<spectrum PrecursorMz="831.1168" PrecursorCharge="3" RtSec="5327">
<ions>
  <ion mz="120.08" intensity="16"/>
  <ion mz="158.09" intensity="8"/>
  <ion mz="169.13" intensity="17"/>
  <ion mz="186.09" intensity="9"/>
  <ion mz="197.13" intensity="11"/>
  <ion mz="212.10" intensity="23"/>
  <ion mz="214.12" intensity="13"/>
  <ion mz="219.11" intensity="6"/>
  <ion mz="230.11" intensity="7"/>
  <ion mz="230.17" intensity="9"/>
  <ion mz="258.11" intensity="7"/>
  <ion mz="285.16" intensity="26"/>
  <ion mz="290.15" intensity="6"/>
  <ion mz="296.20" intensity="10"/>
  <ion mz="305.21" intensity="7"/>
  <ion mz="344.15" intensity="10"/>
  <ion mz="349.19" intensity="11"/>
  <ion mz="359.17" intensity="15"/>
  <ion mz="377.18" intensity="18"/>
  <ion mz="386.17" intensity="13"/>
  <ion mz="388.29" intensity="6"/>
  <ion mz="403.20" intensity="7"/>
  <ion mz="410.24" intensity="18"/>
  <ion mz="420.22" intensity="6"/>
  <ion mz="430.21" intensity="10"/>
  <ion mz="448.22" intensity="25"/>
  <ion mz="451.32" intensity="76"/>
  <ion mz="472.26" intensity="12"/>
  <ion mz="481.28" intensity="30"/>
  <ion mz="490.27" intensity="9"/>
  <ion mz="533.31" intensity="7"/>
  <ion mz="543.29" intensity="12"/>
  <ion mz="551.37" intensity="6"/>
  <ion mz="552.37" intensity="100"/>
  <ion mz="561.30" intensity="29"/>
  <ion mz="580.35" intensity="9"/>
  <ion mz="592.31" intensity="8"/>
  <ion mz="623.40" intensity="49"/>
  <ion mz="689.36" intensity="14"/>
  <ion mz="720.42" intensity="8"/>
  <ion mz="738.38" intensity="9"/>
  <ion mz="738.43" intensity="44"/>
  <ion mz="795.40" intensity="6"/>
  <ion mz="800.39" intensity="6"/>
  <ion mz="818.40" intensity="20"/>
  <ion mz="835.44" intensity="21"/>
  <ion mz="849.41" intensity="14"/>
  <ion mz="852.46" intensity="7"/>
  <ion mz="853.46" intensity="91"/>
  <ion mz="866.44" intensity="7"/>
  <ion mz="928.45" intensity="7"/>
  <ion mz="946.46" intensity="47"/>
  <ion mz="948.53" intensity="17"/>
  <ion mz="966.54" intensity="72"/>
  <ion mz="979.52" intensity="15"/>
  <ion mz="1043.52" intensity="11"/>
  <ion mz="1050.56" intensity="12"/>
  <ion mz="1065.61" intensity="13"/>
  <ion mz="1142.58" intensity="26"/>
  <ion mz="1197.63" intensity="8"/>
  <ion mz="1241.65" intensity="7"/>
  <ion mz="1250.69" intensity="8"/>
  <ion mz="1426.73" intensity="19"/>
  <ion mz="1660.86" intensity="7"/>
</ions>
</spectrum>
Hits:
  ASAFALQEQPVVNAVIDDATK[TMTpro] (confidence 99%)
Modified residues: a TMTpro tag on K21; Molecular formula: C104[13C]7H180N26[15N]2O36; Error: -0.2 ppm; Matched intensity: 88%; Cleavages seen: 17 of 20; Protein: Dihydrolipoyllysine-residue succinyltransferase component of 2-oxoglutarate dehydrogenase complex, mitochondrial (Dlst, Q01205); Species: Rattus norvegicus
Explained peaks: 451.32 is y1 +K[TMTpro] | 552.37 is y2 +T | 623.40 is y3 +A | 738.43 is y4 +D | 853.46 is y5 +D | 966.54 is y6 +I | 1065.61 is y7 +V | 533.31 is y7^2 | 1250.69 is y9 +NA | 230.11 is b3 +ASA | 377.18 is b4 +F | 448.22 is b5 +A | 561.30 is b6 +L | 689.36 is b7 +Q | 818.40 is b8 +E | 946.46 is b9 +Q | 1043.52 is b10 +P | 1142.58 is b11 +V | 1241.65 is b12 +V | 1426.73 is b14 +NA | 720.42 is y4-H2O | 835.44 is y5-H2O | 948.53 is y6-H2O | 212.10 is b3-H2O | 359.17 is b4-H2O | 430.21 is b5-H2O | 543.29 is b6-H2O | 800.39 is b8-H2O | 928.45 is b9-H2O | 349.19 is a4 | 420.22 is a5 | 158.09 is int NA-CO | 169.13 is int PV-CO | 186.09 is int NA | 197.13 is int PV | 214.12 is int VN | 219.11 is int AF | 258.11 is int QE | 285.16 is int VNA | 290.15 is int AFA | 296.20 is int PVV | 344.15 is int IDD | 386.17 is int QEQ | 410.24 is int PVVN | 481.28 is int PVVNA | 580.35 is int PVVNAV | 120.08 is immonium F | 305.21 is tag ion

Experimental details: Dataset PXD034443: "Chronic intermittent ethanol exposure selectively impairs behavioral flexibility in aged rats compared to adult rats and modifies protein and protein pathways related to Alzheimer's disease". Sample origin: Rattus norvegicus. Recorded for this sample: material: hippocampus; time: young adult (8 weeks old at start); tmt mix: ethanol gavage and water gavage rats; fraction: 16. Digested with trypsin. Instrument | Q Exactive HF.